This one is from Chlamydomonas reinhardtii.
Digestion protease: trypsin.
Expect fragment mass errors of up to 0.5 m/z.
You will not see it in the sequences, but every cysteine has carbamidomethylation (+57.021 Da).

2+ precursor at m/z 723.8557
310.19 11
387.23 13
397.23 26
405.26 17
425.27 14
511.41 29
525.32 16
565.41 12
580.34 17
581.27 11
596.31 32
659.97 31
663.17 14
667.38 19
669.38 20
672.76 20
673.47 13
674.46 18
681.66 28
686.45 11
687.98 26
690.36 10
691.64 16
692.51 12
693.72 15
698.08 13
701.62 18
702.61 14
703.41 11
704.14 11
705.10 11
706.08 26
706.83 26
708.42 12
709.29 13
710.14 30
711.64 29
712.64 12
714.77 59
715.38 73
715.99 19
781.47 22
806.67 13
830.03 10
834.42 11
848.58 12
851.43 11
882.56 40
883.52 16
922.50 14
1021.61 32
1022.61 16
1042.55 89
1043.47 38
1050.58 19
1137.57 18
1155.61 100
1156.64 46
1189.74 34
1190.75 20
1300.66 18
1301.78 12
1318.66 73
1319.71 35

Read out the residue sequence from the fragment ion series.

The neutral mass of the precursor (m/z 723.8557, 2+) is 1445.697 Da.

Here is the y series, read from the C-terminus and starting from water plus a proton (19.018):
y2 310.19: +291.17 = a gap that could be C(+57.02) + M, or K/Q + Y
y3 397.23: +87.04 = S
y4 525.32: +128.09 = K/Q
y5 596.31: +70.99 = A
y6 667.38: +71.07 = A
y7 781.47: +114.09 = N
y8 882.56: +101.09 = T
y9 1042.55: +159.99 = C(+57.02)
y10 1155.61: +113.06 = L/I
y11 1318.66: +163.05 = Y
From the final y ion to the full peptide (MH+): 128.04 = K/Q

b series read N-terminus first; origin at a proton (1.007):
b ion 405.26: +404.25 = a gap (residues unknown)
b ion 565.41: +160.15 = C(+57.02)
b ion 851.43: +286.02 = a gap (residues unknown)
b ion 922.50: +71.07 = A
b ion 1050.58: +128.08 = K/Q
b ion 1137.57: +86.99 = S
b ion 1300.66: +163.09 = Y
Mass difference, last b ion to MH+ minus H2O: 128.03 = K/Q

Record: peptide KYICTNAAQSYK, matched; mass 1445.697 Da, calculated. The masses do not tell L from I or K from Q, so that choice is not read from the ladders.

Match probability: 0.99
Fragment matches:
m/z 310.19: y2 +YK
m/z 397.23: y3 +S
m/z 525.32: y4 +Q
m/z 596.31: y5 +A
m/z 667.38: y6 +A
m/z 781.47: y7 +N
m/z 882.56: y8 +T
m/z 1042.55: y9 +C
m/z 1155.61: y10 +I
m/z 1318.66: y11 +Y
m/z 659.97: y11^2+
m/z 405.26: b3 +KYI
m/z 565.41: b4 +C
m/z 851.43: b7 +TNA
m/z 922.50: b8 +A
m/z 1050.58: b9 +Q
m/z 1137.57: b10 +S
m/z 1300.66: b11 +Y
m/z 387.23: b3-H2O
m/z 834.42: b7-NH3
m/z 714.77: prec-H2O^2+
m/z 883.52: y8 isotope
m/z 1043.47: y9 isotope
m/z 1156.64: y10 isotope
m/z 1301.78: b11 isotope
m/z 1319.71: y11 isotope